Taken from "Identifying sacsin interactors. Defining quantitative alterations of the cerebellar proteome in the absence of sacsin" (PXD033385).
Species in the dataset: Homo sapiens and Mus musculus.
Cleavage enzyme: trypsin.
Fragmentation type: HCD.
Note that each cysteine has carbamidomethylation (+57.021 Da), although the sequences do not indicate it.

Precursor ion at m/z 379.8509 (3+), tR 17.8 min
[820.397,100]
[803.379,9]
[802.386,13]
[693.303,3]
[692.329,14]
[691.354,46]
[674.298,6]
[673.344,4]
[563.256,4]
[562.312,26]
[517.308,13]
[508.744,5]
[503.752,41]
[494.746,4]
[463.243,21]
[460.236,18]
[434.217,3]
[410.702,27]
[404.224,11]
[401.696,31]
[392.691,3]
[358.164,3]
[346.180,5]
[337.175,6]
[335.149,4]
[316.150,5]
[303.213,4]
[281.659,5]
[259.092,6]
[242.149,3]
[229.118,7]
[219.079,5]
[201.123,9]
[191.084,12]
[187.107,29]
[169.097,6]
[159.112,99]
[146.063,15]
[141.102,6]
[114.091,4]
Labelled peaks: 159.112 is internal SV-CO, 169.097 is internal SV-H2O, 187.107 is internal SV, 191.084 is a2, 201.123 is internal VE-CO, 219.079 is b2, 229.118 is internal VE, 259.092 is internal EE, 281.659 is y4 2+, 303.213 is y2, 316.150 is internal SVE, 337.175 is y5-H2O 2+, 346.180 is y5 2+, 401.696 is y6-H2O 2+, 410.702 is y6 2+, 460.236 is y7 2+, 463.243 is y3, 494.746 is y8-H2O 2+, 503.752 is y8 2+, 562.312 is y4, 673.344 is y5-H2O, 691.354 is y5, 802.386 is y6-H2O, 820.397 is y6
Candidate: MSVEEVCRK [near certain, 99%]
Formula: C45H80N14O16S2 | Precursor error: -0.8 ppm | Explained intensity: 83% | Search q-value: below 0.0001 | Observed mass: 1136.531 Da | Order not shown by the fragments: R8-K9